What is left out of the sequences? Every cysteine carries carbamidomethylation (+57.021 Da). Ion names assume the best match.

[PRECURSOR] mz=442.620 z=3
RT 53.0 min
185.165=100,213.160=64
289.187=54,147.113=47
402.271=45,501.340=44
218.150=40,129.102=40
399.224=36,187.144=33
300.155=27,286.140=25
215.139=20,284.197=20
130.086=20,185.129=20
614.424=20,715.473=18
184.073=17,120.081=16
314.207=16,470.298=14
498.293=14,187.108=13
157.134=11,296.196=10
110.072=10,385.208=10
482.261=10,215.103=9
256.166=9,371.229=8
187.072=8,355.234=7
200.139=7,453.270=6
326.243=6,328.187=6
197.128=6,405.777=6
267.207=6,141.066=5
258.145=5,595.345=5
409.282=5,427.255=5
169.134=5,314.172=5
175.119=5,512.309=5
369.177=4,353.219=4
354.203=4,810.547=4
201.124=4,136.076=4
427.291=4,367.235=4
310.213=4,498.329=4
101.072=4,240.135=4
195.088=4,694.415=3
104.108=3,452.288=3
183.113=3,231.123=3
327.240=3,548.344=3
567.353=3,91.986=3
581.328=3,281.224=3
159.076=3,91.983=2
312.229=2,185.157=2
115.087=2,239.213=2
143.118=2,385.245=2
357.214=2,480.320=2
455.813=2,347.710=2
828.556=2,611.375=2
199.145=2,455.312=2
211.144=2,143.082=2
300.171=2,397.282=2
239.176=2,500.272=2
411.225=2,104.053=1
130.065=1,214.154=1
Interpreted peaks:
147.11: y(1)
218.15: y(2)
289.19: y(3)
402.27: y(4)
501.34: y(5)
614.42: y(6)
715.47: y(7)
828.56: y(8)
213.16: b(2)
284.20: b(3)
399.22: b(4)
498.29: b(5)
611.38: b(6)
129.10: y(1)-H2O
130.09: y(1)-NH3
200.14: y(2)-H2O
201.12: y(2)-NH3
385.25: y(4)-NH3
810.55: y(8)-H2O
405.78: y(8)-H2O++
455.31: y(9)-H2O++
548.34: y(11)-H2O++
694.42: b(7)-H2O
185.17: a(2)
371.23: a(4)
470.30: a(5)
115.09: internal AA-CO
143.08: internal AA
157.13: internal LA-CO
159.08: internal AD-CO
185.13: internal LA
187.07: internal AD
187.11: internal DV-CO
187.14: internal LT-CO
197.13: internal LT-H2O
215.10: internal DV
215.14: internal LT
256.17: internal IAA
286.14: internal ADV
296.20: internal VLT-H2O
300.16: internal LAD
314.21: internal VLT
326.24: internal IVI
328.19: internal DVL
355.23: internal VIAA
397.28: internal IVIA
427.29: internal VLTI
455.81: y(9)-H2O++ isotope
Candidate peptides: {"VLADVLTIVIAAK": 0.99}
Calculated mass: 1324.8330 Da; Share of listed intensity explained: 80%; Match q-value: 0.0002; Order not fixed by the main ion series: V1-L2

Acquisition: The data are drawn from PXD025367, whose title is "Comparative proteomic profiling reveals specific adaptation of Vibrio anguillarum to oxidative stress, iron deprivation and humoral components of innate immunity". Sample conditions: organism: Vibrio anguillarum. For digestion, trypsin was used. The peptide ions were fragmented by HCD; the mass spectrometer was Q Exactive.